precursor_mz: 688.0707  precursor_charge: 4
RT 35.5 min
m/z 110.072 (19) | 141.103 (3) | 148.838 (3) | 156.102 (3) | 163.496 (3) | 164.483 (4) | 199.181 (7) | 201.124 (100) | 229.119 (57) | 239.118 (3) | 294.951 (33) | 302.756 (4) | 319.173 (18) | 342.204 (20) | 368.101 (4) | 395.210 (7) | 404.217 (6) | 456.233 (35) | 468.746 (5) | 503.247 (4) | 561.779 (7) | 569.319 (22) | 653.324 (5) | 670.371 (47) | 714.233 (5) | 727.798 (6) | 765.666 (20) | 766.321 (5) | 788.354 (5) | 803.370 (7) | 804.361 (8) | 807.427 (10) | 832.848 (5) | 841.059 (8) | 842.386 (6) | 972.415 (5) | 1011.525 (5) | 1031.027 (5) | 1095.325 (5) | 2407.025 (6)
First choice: DILIGHERDDDNSEEGFHTIHSGR (highly likely, 90%)
Mods: none
Molecular formula: C114H173N37O43
Calculated monoisotopic mass: 2748.2488 Da
Matched intensity: 74%
Taxon: Homo sapiens
Ions assigned:
Imm-H 110.072
a2 201.124
b2 229.119
y3 319.173
b3 342.204
y7-H2O^2 395.210
y7^2 404.217
y4 456.233
y8-H2O^2 468.746
y10-H2O^2 561.779
y5 569.319
y6 670.371
y20^3 765.666
y21^3 803.370
y7 807.427
y22^3 841.059
y9 1011.525

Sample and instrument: The sample material stems from Homo sapiens. Digestion protease: trypsin. Fragmentation was done with HCD.